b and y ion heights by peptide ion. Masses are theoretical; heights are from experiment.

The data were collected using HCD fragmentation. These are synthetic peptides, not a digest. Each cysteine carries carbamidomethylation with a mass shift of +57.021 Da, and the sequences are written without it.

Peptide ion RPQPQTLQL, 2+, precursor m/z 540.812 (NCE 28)
132.102	94	y1+
254.161	174	b2+
260.160	253	y2+
304.169	37	b5++
354.693	337	b6++
373.245	23	y3+
382.220	259	b3+
411.235	109	b7++
474.292	9	y4+
475.264	152	b8++
479.272	7	b4+
607.331	236	b5+
699.404	52	y6+
708.379	650	b6+
821.463	999	b7+
827.462	7	y7+
949.521	203	b8+

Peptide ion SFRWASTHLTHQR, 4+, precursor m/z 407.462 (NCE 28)
175.119	160	y1+
196.108	24	b3++
220.622	113	y3++
235.108	76	b2+
264.481	170	y6+++
271.146	77	y4++
289.148	85	b4++
298.163	94	y7+++
303.178	298	y2+
324.666	82	b5++
327.174	94	y8+++
327.688	170	y5++
350.853	17	y9+++
391.209	232	b3+
396.217	780	y6++
440.236	377	y3+
442.223	34	b11+++
446.741	292	y7++
464.913	650	y11+++
484.909	11	b12+++
487.236	73	b8++
490.257	802	y8++
513.936	999	y12+++
525.776	225	y9++
541.284	958	y4+
543.778	41	b9++
577.288	172	b4+
594.301	36	b10++
618.815	35	y10++
648.325	196	b5+
654.368	687	y5+
735.357	67	b6+
791.427	66	y6+
836.405	67	b7+
892.475	11	y7+

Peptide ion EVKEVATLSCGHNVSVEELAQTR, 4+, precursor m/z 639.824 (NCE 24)
175.119	38	y1+
229.118	58	b2+
238.135	36	y4++
276.167	168	y2+
294.677	104	y5++
359.198	25	y6++
379.208	20	b7++
404.225	389	y3+
423.719	29	y7++
435.750	20	b8++
473.254	50	y8++
475.262	999	y4+
479.266	20	b9++
537.931	43	b15+++
559.282	23	b10++
588.346	412	y5+
613.968	54	b17+++
634.311	168	y17+++
656.361	31	b6+
656.983	69	b18+++
713.343	68	b13++
717.389	388	y6+
720.365	31	y13++
757.409	75	b7+
762.877	124	b14++
800.381	48	y14++
806.393	327	b15++
843.897	102	y15++
846.432	212	y7+
855.928	305	b16++
920.449	320	b17++
984.970	473	b18++
986.481	73	y18++

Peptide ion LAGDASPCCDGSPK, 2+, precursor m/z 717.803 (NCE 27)
147.113	6	y1+
185.128	199	b2+
242.150	51	b3+
244.166	112	y2+
331.198	18	y3+
357.177	144	b4+
388.219	66	y4+
412.157	6	y7++
428.214	75	b5+
460.684	186	y8++
503.246	24	y5+
504.200	75	y9++
515.246	96	b6+
539.718	12	y10++
597.232	5	y11++
612.299	5	b7+
625.742	77	y12++
661.261	70	y13++
663.277	41	y6+
772.329	4	b8+
823.307	41	y7+
920.360	999	y8+
932.360	2	b9+
1007.392	398	y9+
1047.387	15	b10+
1078.429	185	y10+
1104.408	4	b11+
1191.441	22	b12+
1193.456	50	y11+
1250.478	239	y12+
1321.515	39	y13+

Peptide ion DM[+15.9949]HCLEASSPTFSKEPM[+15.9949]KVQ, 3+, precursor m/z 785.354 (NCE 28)
147.076	750	y1+
246.145	455	y2+
263.070	153	b2+
337.125	25	b5++
374.189	43	y6++
374.240	207	y3+
400.129	418	b3+
401.647	93	b6++
437.165	155	b7++
438.236	120	y7++
480.681	87	b8++
481.752	130	y8++
521.275	56	y4+
524.197	101	b9++
555.287	153	y9++
560.159	364	b4+
572.724	23	b10++
618.328	999	y5+
623.247	82	b11++
654.337	583	y11++
673.243	281	b5+
697.853	122	y12++
740.298	49	b13++
741.369	181	y13++
776.887	317	y14++
802.286	452	b6+
841.409	179	y15++
868.866	356	b15++
873.323	351	b7+
875.466	184	y7+
897.951	264	y16++
960.355	202	b8+
962.498	299	y8+
977.966	261	y17++
990.910	78	b17++
1046.495	142	y18++
1054.958	80	b18++
1104.492	82	b19++
1109.566	136	y9+
1210.614	71	y10+
1245.487	46	b11+
1307.666	107	y11+

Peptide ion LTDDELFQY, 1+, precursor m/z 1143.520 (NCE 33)
182.081	39	y1+
215.139	374	b2+
310.140	162	y2+
330.166	214	b3+
445.193	472	b4+
574.235	999	b5+
687.320	232	b6+
834.388	58	b7+

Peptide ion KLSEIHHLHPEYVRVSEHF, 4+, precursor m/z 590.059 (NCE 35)
166.086	885	y1+
242.186	176	b2+
303.145	432	y2+
329.218	27	b3+
354.706	18	b6++
421.544	39	y10+++
423.235	188	b7++
432.188	27	y3+
437.233	15	y7++
441.239	78	b11+++
458.261	59	b4+
467.230	310	y11+++
479.777	60	b8++
495.593	68	b12+++
518.764	107	y8++
548.307	127	b9++
550.611	232	y13+++
571.345	56	b5+
596.297	226	y14+++
618.288	108	y5+
631.812	999	y10++
633.992	115	y15+++
685.697	161	b17+++
700.341	407	y11++
706.017	550	y17+++
708.404	239	b6+
731.383	49	b18+++
742.886	140	b12++
743.711	257	y18+++
756.883	101	y12++
774.389	48	y6+
825.413	239	y13++
845.463	73	b7+
873.458	33	y7+
893.942	170	y14++
950.484	68	y15++
958.547	68	b8+
1015.006	26	y16++
1028.042	31	b17++
1036.521	71	y8+
1058.522	43	y17++
1165.564	68	y9+
1262.616	294	y10+

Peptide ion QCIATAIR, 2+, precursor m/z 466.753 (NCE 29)
175.119	193	y1+
288.203	67	y2+
289.096	115	b2+
322.708	12	y6++
359.240	190	y3+
402.181	21	b3+
460.288	484	y4+
531.325	999	y5+
644.409	649	y6+
804.440	125	y7+

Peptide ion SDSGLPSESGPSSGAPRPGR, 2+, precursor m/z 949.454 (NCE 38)
175.119	122	y1+
203.066	183	b2+
329.193	250	y3+
347.120	173	b4+
563.292	288	y12++
582.347	127	y5+
719.855	565	y15++
848.424	999	y18++
1125.576	110	y12+

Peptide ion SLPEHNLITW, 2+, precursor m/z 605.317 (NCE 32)
201.123	150	b2+
205.097	783	y1+
306.145	999	y2+
396.206	13	b7++
427.219	13	b4+
503.272	13	b9++
505.259	14	y8++
564.278	63	b5+
678.321	200	b6+
783.415	33	y6+
791.405	444	b7+
904.489	229	b8+
1005.536	73	b9+
1009.510	153	y8+